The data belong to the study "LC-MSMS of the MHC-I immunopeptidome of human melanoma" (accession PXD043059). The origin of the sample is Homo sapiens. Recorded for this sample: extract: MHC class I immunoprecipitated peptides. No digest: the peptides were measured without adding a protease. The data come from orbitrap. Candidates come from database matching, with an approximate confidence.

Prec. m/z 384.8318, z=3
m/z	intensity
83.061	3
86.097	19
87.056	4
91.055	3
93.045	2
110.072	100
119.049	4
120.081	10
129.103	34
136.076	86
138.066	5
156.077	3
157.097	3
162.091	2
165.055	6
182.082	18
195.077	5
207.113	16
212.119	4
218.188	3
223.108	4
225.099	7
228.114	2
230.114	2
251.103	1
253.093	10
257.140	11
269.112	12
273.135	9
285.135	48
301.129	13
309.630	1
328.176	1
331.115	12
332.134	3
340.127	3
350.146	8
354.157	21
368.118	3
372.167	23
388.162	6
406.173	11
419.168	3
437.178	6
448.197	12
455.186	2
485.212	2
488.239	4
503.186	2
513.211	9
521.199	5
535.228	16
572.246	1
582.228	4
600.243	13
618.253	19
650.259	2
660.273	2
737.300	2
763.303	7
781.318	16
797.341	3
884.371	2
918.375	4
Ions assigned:
mz,ion
182.08,y1 +Y
269.11,y2 +S
406.17,y3 +H
521.20,y4 +D
618.25,y5 +P
309.63,y5++
781.32,y6 +Y
918.38,y7 +H
372.17,b3 +SFH
535.23,b4 +Y
884.37,b7 +PDH
251.10,y2-H2O
388.16,y3-H2O
503.19,y4-H2O
600.24,y5-H2O
763.30,y6-H2O
354.16,b3-H2O
207.11,a2
225.10,internal HS
253.09,internal DH
257.14,internal FH-CO
273.14,internal HY-CO
285.14,internal FH
301.13,internal HY
340.13,internal DHS
350.15,internal PDH
437.18,internal PDHS
448.20,internal FHY
513.21,internal HYPD
110.07,immonium H
120.08,immonium F
136.08,immonium Y
Peptide call: SFHYPDHSY
Conf.: 99%
Formula: C54H65N13O16
Monoisotopic mass: 1151.4672 Da
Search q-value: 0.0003
Protein's organism: Homo sapiens
Measured neutral mass: 1151.474 Da